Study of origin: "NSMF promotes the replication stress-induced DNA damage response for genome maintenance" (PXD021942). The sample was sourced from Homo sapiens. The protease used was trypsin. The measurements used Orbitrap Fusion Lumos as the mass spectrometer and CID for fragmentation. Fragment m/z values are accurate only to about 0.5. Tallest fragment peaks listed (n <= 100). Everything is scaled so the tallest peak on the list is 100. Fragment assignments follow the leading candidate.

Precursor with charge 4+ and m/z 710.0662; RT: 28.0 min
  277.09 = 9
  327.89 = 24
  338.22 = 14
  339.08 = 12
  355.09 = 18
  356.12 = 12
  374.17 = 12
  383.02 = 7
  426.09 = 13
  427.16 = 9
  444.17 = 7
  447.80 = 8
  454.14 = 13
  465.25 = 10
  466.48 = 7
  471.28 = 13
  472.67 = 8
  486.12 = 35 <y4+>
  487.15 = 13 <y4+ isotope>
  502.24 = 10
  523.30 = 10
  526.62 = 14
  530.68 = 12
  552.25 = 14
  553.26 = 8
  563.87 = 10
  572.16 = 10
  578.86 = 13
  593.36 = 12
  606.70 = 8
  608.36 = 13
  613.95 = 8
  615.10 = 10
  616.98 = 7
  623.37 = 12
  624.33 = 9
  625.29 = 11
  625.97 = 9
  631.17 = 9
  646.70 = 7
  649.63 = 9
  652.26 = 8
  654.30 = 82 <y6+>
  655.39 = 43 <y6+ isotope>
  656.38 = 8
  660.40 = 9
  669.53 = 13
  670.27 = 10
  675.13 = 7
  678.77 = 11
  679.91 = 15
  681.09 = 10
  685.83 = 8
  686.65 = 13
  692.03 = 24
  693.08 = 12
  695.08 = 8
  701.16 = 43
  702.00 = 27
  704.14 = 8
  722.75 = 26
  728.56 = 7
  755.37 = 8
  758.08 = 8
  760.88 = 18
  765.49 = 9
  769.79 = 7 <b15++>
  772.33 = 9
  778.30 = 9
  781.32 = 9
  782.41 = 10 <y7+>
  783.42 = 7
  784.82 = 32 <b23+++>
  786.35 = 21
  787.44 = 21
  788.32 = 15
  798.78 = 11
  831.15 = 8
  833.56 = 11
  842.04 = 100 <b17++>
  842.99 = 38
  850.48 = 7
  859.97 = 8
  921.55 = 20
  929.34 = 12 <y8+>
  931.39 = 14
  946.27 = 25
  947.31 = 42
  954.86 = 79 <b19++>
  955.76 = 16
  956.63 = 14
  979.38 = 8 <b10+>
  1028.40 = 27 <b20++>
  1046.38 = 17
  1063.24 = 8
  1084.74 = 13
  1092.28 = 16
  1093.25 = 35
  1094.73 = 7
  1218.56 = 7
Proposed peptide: N[Deamidated]GADHLLADAYSGHDGSPEM[Oxidation]QPAPQNK - likely